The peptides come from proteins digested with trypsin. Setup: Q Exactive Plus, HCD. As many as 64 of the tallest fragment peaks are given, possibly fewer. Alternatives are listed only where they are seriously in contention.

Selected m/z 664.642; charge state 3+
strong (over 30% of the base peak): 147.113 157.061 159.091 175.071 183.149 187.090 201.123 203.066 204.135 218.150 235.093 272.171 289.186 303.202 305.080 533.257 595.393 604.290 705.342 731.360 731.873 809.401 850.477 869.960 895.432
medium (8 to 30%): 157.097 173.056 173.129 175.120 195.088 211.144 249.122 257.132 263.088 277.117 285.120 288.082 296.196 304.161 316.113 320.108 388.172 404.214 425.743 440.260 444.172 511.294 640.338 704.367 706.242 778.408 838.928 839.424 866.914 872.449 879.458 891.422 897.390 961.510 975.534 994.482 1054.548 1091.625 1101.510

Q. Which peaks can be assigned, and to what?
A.
ion	m/z
y1	147.113
y2	218.150
y3	289.186
y4	404.214
y5	533.257
y6	604.290
y7	705.342
y8	891.422
y12^2	731.360
y14^2	809.401
y15^2	866.914
y16^2	895.432
b2	203.066
y2-17	201.123
a2	175.071
internal GV	157.097
internal DG	173.056
internal DGD	288.082
internal AED	316.113
imm(W)	159.091

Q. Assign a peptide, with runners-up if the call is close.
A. SDGDGVLRDWWTAEDAAK
Confidence in the match: near certain

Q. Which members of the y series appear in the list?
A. y1, y2, y3, y4, y5, y6, y7, y8, y12, y14, y15 and y16.

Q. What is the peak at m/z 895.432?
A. The peak at m/z 895.432 comes from y16^2, that is, the last 16 residues (GDGVLRDWWTAEDAAK), charge 2+.

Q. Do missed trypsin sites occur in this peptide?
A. n = 1; after R8.

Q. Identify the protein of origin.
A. Zinc metalloprotease (CCNA_03619, A0A0H3CCN8), residues 556 to 573.